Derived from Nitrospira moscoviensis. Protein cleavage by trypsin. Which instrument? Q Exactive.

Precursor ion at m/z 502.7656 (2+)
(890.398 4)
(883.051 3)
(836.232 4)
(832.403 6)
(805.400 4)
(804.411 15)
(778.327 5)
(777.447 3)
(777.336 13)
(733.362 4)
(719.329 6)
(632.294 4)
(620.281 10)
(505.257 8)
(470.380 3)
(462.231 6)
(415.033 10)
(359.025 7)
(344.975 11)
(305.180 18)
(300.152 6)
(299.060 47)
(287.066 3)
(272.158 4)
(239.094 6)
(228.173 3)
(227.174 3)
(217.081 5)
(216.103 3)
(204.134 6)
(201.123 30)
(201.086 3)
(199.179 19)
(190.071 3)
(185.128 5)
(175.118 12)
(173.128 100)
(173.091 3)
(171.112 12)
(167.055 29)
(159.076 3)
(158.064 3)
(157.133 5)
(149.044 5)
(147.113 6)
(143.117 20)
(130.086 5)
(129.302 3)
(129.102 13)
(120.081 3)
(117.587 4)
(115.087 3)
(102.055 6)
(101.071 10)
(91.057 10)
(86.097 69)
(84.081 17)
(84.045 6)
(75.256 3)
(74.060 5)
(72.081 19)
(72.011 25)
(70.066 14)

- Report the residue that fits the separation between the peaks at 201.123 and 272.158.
  The separation is 71.035, consistent with alanine (A) at residue mass 71.037.

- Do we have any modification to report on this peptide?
  Negative.

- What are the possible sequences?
  TVAIDAETGK
Est. probability: 99%

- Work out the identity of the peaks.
  147.113 = y1, 204.134 = y2, 305.180 = y3, 505.257 = y5, 620.281 = y6, 733.362 = y7, 804.411 = y8, 201.123 = b2, 272.158 = b3, 129.102 = y1-H2O, 130.086 = y1-NH3, 74.060 = a1, 173.128 = a2, 143.117 = int. VA-CO, 157.133 = int. AI-CO, 159.076 = int. TG, 171.112 = int. VA, 173.091 = int. AE-CO, 185.128 = int. AI, 201.086 = int. AE, 300.152 = int. AID, 72.081 = Imm-V, 84.045 = Imm-E-H2O, 84.081 = Imm-K-NH3, 86.097 = Imm-L/I, 102.055 = Imm-E

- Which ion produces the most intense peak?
  That's a2 at m/z 173.128, in other words the first 2 residues (TV), charge 1+, minus CO.

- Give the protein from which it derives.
  PepSY domain-containing protein (NITMOv2_2572, A0A0K2GDF8), residues 80 to 89.

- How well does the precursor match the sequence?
  m/z calculated: 502.7666. Resulting error: -1.9 ppm.